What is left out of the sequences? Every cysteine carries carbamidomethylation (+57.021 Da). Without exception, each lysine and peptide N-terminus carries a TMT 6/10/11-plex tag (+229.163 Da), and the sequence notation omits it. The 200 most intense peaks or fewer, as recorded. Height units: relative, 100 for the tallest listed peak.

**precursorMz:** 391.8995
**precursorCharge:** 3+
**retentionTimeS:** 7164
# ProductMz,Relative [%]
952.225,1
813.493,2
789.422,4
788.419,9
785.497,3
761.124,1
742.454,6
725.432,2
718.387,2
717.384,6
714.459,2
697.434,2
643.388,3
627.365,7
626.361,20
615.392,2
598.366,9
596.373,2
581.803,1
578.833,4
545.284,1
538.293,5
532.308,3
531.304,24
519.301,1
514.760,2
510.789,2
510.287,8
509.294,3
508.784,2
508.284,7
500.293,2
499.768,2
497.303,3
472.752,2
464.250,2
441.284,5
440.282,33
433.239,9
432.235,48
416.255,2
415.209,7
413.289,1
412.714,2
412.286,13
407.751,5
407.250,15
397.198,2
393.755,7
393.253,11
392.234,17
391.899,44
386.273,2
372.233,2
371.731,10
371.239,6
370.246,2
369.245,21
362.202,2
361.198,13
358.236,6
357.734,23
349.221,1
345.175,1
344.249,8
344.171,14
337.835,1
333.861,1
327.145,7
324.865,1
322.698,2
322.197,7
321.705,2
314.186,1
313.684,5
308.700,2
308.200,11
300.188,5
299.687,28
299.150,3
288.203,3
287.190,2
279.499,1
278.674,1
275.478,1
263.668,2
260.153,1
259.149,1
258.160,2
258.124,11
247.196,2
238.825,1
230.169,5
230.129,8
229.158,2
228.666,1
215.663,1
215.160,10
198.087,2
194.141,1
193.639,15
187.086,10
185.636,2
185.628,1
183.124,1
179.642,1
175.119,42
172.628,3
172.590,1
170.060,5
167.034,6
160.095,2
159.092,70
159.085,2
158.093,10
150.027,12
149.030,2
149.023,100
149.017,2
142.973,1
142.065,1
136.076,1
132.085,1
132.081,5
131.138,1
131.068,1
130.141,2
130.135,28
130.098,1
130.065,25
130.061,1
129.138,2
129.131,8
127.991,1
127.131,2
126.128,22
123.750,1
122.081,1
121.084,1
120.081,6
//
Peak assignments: 175.119 = y1, 361.198 = y2, 432.235 = y3, 531.304 = y4, 717.384 = y5, 788.419 = y6, 386.273 = b1, 193.639 = b1++, 229.158 = b2++, 643.388 = b3, 322.197 = b3++, 742.454 = b4, 371.731 = b4++, 813.493 = b5, 407.250 = b5++, 500.293 = b6++, 158.093 = y1-NH3, 344.171 = y2-NH3, 172.590 = y2-NH3++, 415.209 = y3-NH3, 440.282 = b2-NH3, 626.361 = b3-NH3, 313.684 = b3-NH3++, 725.432 = b4-NH3, 615.392 = a3, 714.459 = a4, 785.497 = a5, 391.899 = p+++, 230.129 = internal-AW-CO, 258.124 = internal-AW, 159.092 = immonium W, 230.169 = intact tag, 126.128 = reporter, 127.131 = reporter, 129.131 = reporter, 129.138 = reporter, 130.135 = reporter, 130.141 = reporter, 131.138 = reporter, 160.095 = immonium W 13C, 194.141 = b1++ 13C, 314.186 = b3-NH3++ 13C, 322.698 = b3++ 13C, 345.175 = y2-NH3 13C, 362.202 = y2 13C, 372.233 = b4++ 13C, 392.234 = p+++ 13C, 407.751 = b5++ 13C, 433.239 = y3 13C, 441.284 = b2-NH3 13C, 532.308 = y4 13C, 627.365 = b3-NH3 13C, 718.387 = y5 13C, 789.422 = y6 13C
Shortlist:
1. RAWVAWR | almost certain, 99%
Monoisotopic mass: 1172.6770 Da
Matched intensity: 56%
Bonds covered: 6 of 6
From protein: Lysozyme C (LYZ, P61626)
Protein positions: 125-131
Cleavage: one end was not made by the enzyme
Order not fixed by the main ion series: none

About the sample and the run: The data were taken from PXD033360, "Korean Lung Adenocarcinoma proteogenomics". The sample originates from Homo sapiens. Recorded for this sample: material: lung tissue; clinical group: never-smoker lung adenocarcinoma without EGFR or ALK alteration; extract: tryptic peptides, high-pH reversed-phase fraction, global proteome; fraction: 18. Proteins were digested with trypsin. Measured on Q Exactive (HCD).